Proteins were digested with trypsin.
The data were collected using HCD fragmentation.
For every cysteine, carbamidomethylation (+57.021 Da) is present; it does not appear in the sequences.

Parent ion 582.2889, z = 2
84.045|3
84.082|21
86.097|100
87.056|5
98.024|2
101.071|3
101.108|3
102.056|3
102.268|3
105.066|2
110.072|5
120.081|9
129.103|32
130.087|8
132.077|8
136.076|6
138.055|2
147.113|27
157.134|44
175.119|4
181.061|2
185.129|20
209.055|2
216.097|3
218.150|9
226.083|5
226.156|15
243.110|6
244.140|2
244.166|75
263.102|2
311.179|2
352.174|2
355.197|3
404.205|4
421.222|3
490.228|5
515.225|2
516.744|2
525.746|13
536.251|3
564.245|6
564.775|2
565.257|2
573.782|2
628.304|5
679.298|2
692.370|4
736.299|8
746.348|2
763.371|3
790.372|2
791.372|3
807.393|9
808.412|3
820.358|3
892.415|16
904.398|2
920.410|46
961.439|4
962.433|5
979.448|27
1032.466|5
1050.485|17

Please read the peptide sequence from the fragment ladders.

The neutral mass is 1162.563 Da for the 2+ precursor at m/z 582.2889.

y series, read from the C-terminus, starting from water plus a proton (19.018):
y1 147.113: +128.095 = K
y2 244.166: +97.053 = P
y 692.370: +448.204 = residues not identified by this step
y 807.393: +115.023 = D
y 979.448: +172.055 = possibly D + G (order not shown)
y 1050.485: +71.037 = A
Interval from the last y ion to the full peptide (MH+): 113.09 = L/I

b ladder as read from the N-terminus, with a proton (1.007) as the base:
b2 185.129: +184.122 = possibly A + L/I (order not shown)
b 628.304: +443.175 = residues not identified by this step
b 791.372: +163.068 = Y
b 920.410: +129.038 = E
What is left from the last b ion to MH+ less water: 225.15 = possibly K + P (order not shown)

Given the precursor mass, the b ion at 628.304 and the y ion at 692.370 break bonds that are 156.10 apart: R

Reading, N- to C-terminus: LA<gap 172.055>DRYEPK (unresolved stretches are given as masses). Leu and Ile weigh the same, so both are written L.

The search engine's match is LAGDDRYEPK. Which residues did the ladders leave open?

Gap 172.055 -> GD (172.048)
Its calculated mass is 1162.562 Da, and the precursor gives 1162.563.

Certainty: 99%
Annotated peaks:
* 84.045 = immonium E-18
* 84.082 = immonium K-17
* 86.097 = immonium L/I
* 101.108 = immonium K
* 102.056 = immonium E
* 129.103 = y1-18
* 130.087 = y1-17
* 136.076 = immonium Y
* 147.113 = y1
* 157.134 = a2
* 185.129 = b2
* 226.156 = y2-18
* 244.166 = y2
* 355.197 = y3-18
* 404.205 = y6^2
* 490.228 = y8^2
* 516.744 = y9-18^2
* 525.746 = y9^2
* 564.245 = int(DRYE)
* 628.304 = b6
* 692.370 = y5
* 763.371 = a7
* 790.372 = y6-17
* 791.372 = b7
* 807.393 = y6
* 892.415 = a8
* 920.410 = b8
* 961.439 = y8-18
* 979.448 = y8
* 1032.466 = y9-18
* 1050.485 = y9